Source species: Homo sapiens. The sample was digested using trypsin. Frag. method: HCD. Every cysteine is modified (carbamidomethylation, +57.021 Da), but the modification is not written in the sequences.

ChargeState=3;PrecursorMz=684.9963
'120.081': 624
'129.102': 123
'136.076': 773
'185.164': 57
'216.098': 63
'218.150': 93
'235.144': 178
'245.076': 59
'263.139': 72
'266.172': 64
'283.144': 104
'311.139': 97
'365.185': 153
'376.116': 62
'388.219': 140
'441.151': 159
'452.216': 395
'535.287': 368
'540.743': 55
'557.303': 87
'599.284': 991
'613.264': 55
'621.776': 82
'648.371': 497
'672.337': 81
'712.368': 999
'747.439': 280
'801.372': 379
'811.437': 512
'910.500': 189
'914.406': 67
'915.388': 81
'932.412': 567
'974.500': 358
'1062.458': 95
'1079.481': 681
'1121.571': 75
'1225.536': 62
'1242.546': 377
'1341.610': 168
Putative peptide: KNTNVDEMFYVLFSM[+15.9949]AK
Estimated confidence: high
Competing matches: none
Elemental formula: C92H141N21O28S2
Backbone bonds with an ion: 11 of 16
From protein: GTP-binding protein Rhes (RASD2, Q96D21)
Location: 175-191
Observed mass: 2051.967 Da
Ions assigned: 120.08: F immonium; 129.10: y1-H2O; 136.08: Y immonium; 216.10: internal NT; 218.15: y2; 235.14: internal YV-CO; 245.08: internal DE; 263.14: internal YV; 283.14: internal FY-CO; 311.14: internal FY; 365.19: y3; 376.12: internal DEM; 388.22: y4-CH4SO; 452.22: y4; 535.29: y5-CH4SO; 557.30: b5; 599.28: y5; 613.26: b10-NH3++; 621.78: b10++; 648.37: y6-CH4SO; 672.34: b6; 712.37: y6; 747.44: y7-CH4SO; 801.37: b7; 811.44: y7; 910.50: y8-CH4SO; 914.41: b8-H2O; 915.39: b8-NH3; 932.41: b8; 974.50: y8; 1062.46: b9-NH3; 1079.48: b9; 1121.57: y9; 1242.55: b10; 1341.61: b11